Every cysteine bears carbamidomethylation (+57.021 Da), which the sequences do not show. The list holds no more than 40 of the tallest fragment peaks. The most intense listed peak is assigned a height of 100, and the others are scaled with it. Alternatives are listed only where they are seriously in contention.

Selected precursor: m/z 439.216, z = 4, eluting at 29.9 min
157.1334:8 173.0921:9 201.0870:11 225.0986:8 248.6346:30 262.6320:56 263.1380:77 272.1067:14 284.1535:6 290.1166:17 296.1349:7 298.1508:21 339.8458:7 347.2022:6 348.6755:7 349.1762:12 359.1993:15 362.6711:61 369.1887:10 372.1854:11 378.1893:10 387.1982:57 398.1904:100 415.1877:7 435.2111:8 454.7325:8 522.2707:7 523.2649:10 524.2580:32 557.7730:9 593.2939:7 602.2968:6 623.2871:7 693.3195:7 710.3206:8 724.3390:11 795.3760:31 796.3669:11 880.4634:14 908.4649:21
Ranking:
1) RTEHAEAIHSACKPF (near certain)
Modified residues: only the fixed ones | Theoretical neutral mass: 1752.8366 Da | Matched intensity: 80% | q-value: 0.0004 | Organism: Cupriavidus metallidurans | Specificity: one end was not made by the enzyme | Stretches of unproven order: R1-E3, C12-K13, P14-F15
Fragment ions:
263.1380: y2
387.1982: b3
524.2580: b4
262.6320: b4²⁺
298.1508: b5²⁺
724.3390: b6
362.6711: b6²⁺
795.3760: b7
398.1904: b7²⁺
908.4649: b8
454.7325: b8²⁺
523.2649: b9²⁺
349.1762: b9³⁺
378.1893: b10³⁺
602.2968: b11²⁺
415.1877: y7-NH3²⁺
369.1887: b3-H2O
557.7730: b10-H2O²⁺
593.2939: b11-H2O²⁺
359.1993: a3
880.4634: a8
173.0921: int AE-CO
201.0870: int AE
225.0986: int HS
296.1349: int HSA

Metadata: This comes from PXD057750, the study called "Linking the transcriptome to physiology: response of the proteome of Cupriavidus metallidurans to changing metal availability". The sample comes from Cupriavidus metallidurans CH34. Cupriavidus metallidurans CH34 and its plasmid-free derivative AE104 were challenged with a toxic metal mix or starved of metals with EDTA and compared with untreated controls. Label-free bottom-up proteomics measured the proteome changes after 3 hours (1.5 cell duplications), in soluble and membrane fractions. The proteins underwent trypsin digestion. Run on Orbitrap Exploris 480, fragmented with HCD.